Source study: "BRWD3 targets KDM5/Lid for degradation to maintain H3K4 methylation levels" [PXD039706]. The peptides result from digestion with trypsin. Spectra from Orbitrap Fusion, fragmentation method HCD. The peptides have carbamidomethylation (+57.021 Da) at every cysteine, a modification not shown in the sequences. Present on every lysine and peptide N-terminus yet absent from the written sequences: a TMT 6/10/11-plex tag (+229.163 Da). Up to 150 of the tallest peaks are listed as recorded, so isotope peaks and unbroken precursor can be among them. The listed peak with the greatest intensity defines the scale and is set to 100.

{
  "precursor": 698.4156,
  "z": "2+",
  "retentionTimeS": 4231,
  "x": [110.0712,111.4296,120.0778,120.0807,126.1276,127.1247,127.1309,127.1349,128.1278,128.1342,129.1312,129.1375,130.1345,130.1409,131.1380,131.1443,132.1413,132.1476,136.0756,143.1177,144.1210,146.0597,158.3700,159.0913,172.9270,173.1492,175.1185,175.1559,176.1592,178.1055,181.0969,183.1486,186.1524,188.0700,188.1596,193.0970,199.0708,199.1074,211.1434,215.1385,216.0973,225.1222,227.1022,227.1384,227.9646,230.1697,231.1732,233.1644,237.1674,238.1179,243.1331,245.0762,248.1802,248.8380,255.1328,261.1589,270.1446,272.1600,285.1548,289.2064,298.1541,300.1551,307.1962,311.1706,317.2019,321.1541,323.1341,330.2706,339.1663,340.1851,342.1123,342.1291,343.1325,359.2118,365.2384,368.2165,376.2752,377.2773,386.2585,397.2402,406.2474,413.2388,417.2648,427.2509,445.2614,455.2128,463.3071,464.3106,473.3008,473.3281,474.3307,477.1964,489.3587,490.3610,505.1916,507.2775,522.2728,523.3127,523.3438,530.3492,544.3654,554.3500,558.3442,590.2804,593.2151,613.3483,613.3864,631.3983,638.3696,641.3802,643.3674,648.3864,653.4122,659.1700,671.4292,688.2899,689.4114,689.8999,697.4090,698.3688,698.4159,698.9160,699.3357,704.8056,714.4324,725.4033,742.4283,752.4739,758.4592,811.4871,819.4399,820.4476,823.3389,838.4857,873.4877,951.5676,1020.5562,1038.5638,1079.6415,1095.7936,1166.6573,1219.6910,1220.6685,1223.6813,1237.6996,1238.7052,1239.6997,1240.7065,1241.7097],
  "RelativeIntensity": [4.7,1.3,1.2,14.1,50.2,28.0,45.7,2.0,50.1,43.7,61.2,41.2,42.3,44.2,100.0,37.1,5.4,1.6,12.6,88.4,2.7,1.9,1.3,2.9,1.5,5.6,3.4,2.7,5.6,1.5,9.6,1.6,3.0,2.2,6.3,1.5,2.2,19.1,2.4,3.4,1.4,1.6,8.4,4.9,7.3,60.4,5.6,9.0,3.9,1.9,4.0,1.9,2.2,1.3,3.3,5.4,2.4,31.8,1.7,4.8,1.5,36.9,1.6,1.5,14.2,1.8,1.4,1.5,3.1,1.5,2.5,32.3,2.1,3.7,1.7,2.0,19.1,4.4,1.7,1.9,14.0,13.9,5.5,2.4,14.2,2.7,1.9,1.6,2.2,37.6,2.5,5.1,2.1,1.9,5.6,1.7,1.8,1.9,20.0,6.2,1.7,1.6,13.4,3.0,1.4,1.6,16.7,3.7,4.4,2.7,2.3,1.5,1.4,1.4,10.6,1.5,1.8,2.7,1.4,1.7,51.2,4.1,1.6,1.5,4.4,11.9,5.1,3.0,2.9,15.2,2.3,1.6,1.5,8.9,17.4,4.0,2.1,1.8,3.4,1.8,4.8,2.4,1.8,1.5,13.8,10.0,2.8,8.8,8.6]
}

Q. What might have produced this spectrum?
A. SQLLSDFK
Confidence: 0.99
Also possible: none in contention

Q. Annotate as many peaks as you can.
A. [(120.0807, "immonium F"), (126.1276, "tag reporter"), (127.1247, "tag reporter"), (127.1309, "tag reporter"), (127.1349, "tag reporter"), (128.1278, "tag reporter"), (128.1342, "tag reporter"), (129.1312, "tag reporter"), (129.1375, "tag reporter"), (130.1345, "tag reporter"), (130.1409, "tag reporter"), (131.1380, "tag reporter"), (131.1443, "tag reporter"), (132.1413, "tag reporter+i"), (132.1476, "tag reporter+i"), (230.1697, "whole tag"), (231.1732, "whole tag+i"), (289.2064, "a1"), (317.2019, "b1"), (376.2752, "y1"), (377.2773, "y1+i"), (417.2648, "a2"), (427.2509, "b2-18"), (445.2614, "b2"), (523.3438, "y2"), (530.3492, "a3"), (558.3442, "b3"), (638.3696, "y3"), (653.4122, "b4-18"), (671.4292, "b4"), (689.4114, "prec-18^2"), (689.8999, "prec-17^2"), (698.4159, "prec^2"), (698.9160, "prec^2+i"), (725.4033, "y4"), (758.4592, "b5"), (838.4857, "y5"), (873.4877, "b6"), (951.5676, "y6"), (1020.5562, "b7")]